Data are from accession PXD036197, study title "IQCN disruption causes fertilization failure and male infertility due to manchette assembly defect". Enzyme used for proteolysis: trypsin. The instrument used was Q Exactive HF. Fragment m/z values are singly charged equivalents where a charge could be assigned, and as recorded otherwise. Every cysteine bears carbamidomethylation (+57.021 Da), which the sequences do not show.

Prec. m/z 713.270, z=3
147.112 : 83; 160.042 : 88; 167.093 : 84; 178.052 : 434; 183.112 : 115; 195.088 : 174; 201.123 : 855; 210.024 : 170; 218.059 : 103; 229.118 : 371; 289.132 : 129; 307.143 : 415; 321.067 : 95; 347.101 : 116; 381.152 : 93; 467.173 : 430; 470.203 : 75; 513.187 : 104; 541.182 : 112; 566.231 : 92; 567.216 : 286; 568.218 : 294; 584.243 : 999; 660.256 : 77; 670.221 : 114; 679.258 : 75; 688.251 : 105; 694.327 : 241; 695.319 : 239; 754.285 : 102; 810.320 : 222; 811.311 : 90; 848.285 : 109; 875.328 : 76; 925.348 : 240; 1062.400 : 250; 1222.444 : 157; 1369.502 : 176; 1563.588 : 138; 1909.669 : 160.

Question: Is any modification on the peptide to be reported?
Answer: None to report.

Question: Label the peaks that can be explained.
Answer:
y1	147.112
internal GH-28	167.093
internal GH	195.088
a2	201.123
internal CG	218.059
b2	229.118
y2-18	289.132
y2	307.143
internal CC	321.067
internal ECG	347.101
internal GEGH	381.152
y3	467.173
y4	568.218
y5-17	679.258
y6	810.320
y14^2+	875.328
y7	925.348
y8	1062.400
y9	1222.444
y10	1369.502
y12	1563.588
y15	1909.669

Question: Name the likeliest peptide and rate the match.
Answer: VECGEGHFCHDNQTCCK (near certain)

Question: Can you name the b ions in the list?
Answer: b2.

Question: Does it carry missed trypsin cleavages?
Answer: Zero missed sites.

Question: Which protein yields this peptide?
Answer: Progranulin (Grn, P28798), residues 515 to 531.

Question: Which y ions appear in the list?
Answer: y1, y2, y3, y4, y6, y7, y8, y9, y10, y12, y14 and y15.